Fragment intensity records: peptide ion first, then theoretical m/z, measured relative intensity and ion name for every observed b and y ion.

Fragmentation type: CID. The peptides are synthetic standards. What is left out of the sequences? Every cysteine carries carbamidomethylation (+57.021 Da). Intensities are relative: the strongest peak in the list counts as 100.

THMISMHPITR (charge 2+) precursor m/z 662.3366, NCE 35
(239.114) 32 b2
(276.167) 3 y2
(312.185) 1 y5^2+
(351.159) 1 b6^2+
(370.154) 60 b3
(389.251) 2 y3
(421.221) 3 y7^2+
(468.215) 1 b8^2+
(477.763) 2 y8^2+
(483.238) 27 b4
(486.303) 69 y4
(524.757) 1 b9^2+
(543.283) 28 y9^2+
(570.270) 11 b5
(575.281) 1 b10^2+
(611.813) 22 y10^2+
(623.362) 49 y5
(701.311) 19 b6
(754.403) 23 y6
(838.370) 39 b7
(841.435) 96 y7
(935.423) 1 b8
(954.519) 83 y8
(1048.507) 5 b9
(1085.559) 100 y9
(1149.554) 4 b10
(1222.618) 1 y10

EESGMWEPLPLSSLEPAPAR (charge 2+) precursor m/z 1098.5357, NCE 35
(414.246) 9 y4
(511.299) 46 y5
(534.186) 5 b5
(640.341) 12 y6
(674.385) 16 y13^2+
(720.266) 15 b6
(840.457) 8 y8
(849.308) 27 b7
(897.466) 17 y16^2+
(927.489) 24 y9
(946.361) 4 b8
(969.493) 6 y18^2+
(1034.014) 10 y19^2+
(1137.626) 54 y11
(1269.582) 16 b11
(1347.763) 100 y13
(1356.614) 3 b12
(1476.806) 33 y14
(1556.730) 8 b14
(1662.885) 11 y15
(1685.773) 23 b15
(1853.863) 12 b17

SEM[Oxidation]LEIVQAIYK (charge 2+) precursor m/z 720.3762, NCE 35
(217.082) 1 b2
(310.176) 61 y2
(361.216) 1 y6^2+
(364.117) 21 b3
(423.260) 28 y3
(477.201) 22 b4
(494.297) 61 y4
(538.821) 1 y9^2+
(606.244) 56 b5
(612.339) 61 y10^2+
(622.356) 75 y5
(676.860) 3 y11^2+
(719.328) 1 b6
(818.396) 51 b7
(834.508) 100 y7
(946.455) 33 b8
(963.551) 80 y8
(1017.492) 38 b9
(1076.635) 49 y9
(1130.576) 94 b10
(1223.670) 11 y10
(1293.640) 20 b11

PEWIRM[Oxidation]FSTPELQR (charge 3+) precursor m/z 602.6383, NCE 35
(175.119) 1 y1
(227.103) 10 b2
(273.156) 1 y4^2+
(303.178) 1 y2
(321.682) 23 y5^2+
(341.687) 1 b5^2+
(372.206) 4 y6^2+
(413.182) 5 b3
(415.205) 3 b6^2+
(416.262) 9 y3
(488.739) 12 b7^2+
(526.266) 3 b4
(532.255) 9 b8^2+
(545.304) 7 y4
(582.779) 17 b9^2+
(631.305) 1 b10^2+
(640.824) 11 y10^2+
(642.357) 61 y5
(682.367) 1 b5
(695.827) 3 b11^2+
(697.366) 15 y11^2+
(743.405) 15 y6
(752.369) 2 b12^2+
(790.406) 100 y12^2+
(816.398) 2 b13^2+
(829.403) 1 b6
(830.437) 8 y7
(854.927) 22 y13^2+
(976.471) 3 b7
(977.505) 2 y8
(1063.503) 3 b8
(1124.541) 1 y9
(1164.551) 8 b9
(1390.646) 1 b11

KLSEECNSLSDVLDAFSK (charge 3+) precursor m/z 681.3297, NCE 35
(191.110) 1 y3^2+
(234.145) 13 y2
(242.186) 1 b2
(284.142) 1 y5^2+
(294.155) 1 b5^2+
(329.218) 3 b3
(374.171) 1 b6^2+
(381.213) 17 y3
(390.219) 3 y7^2+
(431.192) 1 b7^2+
(447.732) 5 y8^2+
(452.250) 50 y4
(458.261) 6 b4
(474.708) 23 b8^2+
(491.248) 20 y9^2+
(531.250) 30 b9^2+
(547.790) 7 y10^2+
(567.277) 82 y5
(574.766) 28 b10^2+
(587.304) 9 b5
(591.306) 2 y11^2+
(632.280) 46 b11^2+
(648.328) 4 y12^2+
(680.361) 1 y6
(728.343) 3 y13^2+
(738.356) 46 b13^2+
(747.334) 4 b6
(779.430) 30 y7
(792.864) 3 y14^2+
(795.869) 19 b14^2+
(831.388) 21 b15^2+
(857.385) 3 y15^2+
(861.377) 7 b7
(894.457) 44 y8
(904.922) 36 b16^2+
(948.409) 36 b8
(948.438) 36 b17^2+
(957.443) 2 y17^2+
(981.489) 100 y9
(1061.493) 18 b9
(1094.573) 8 y10
(1148.525) 4 b10
(1181.605) 1 y11
(1263.552) 6 b11
(1295.648) 1 y12
(1362.621) 1 b12

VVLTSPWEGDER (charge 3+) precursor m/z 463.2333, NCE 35
(175.119) 2 y1
(199.144) 9 b2
(210.098) 1 y3^2+
(238.609) 4 y4^2+
(303.130) 12 y5^2+
(304.162) 11 y2
(312.228) 1 b3
(396.170) 2 y6^2+
(413.276) 8 b4
(419.188) 9 y3
(444.696) 49 y7^2+
(476.210) 100 y4
(488.212) 2 y8^2+
(500.308) 10 b5
(538.736) 2 y9^2+
(595.278) 13 y10^2+
(597.361) 2 b6
(605.253) 43 y5
(644.812) 2 y11^2+
(783.440) 3 b7
(791.332) 4 y6
(888.385) 1 y7
(912.483) 1 b8
(969.504) 1 b9
(975.417) 1 y8

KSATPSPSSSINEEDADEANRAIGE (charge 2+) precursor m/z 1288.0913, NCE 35
(388.219) 1 b4
(389.203) 1 y4
(485.272) 1 b5
(545.304) 3 y5
(572.304) 4 b6
(579.293) 1 b12^2+
(645.284) 1 y12^2+
(659.347) 5 y6
(669.357) 1 b7
(708.336) 1 b14^2+
(730.384) 19 y7
(756.389) 2 b8
(765.850) 1 b15^2+
(766.827) 1 y14^2+
(801.368) 1 b16^2+
(823.369) 1 y15^2+
(843.421) 5 b9
(859.427) 78 y8
(910.401) 1 y17^2+
(923.403) 1 b18^2+
(930.453) 2 b10
(953.917) 1 y18^2+
(974.454) 13 y9
(1002.443) 16 y19^2+
(1015.943) 2 b20^2+
(1043.537) 8 b11
(1045.491) 100 y10
(1045.959) 100 y20^2+
(1094.485) 36 y21^2+
(1129.512) 7 b22^2+
(1145.009) 17 y22^2+
(1157.580) 6 b12
(1160.518) 27 y11
(1180.528) 7 y23^2+
(1186.054) 36 b23^2+
(1214.565) 19 b24^2+
(1224.044) 15 y24^2+
(1286.622) 1 b13
(1289.560) 4 y12
(1415.665) 10 b14
(1418.603) 13 y13
(1530.692) 57 b15
(1532.646) 34 y14
(1601.729) 4 b16
(1645.730) 10 y15
(1716.756) 37 b17
(1732.762) 13 y16
(1819.794) 9 y17
(1845.798) 6 b18
(1906.826) 4 y18
(1916.836) 3 b19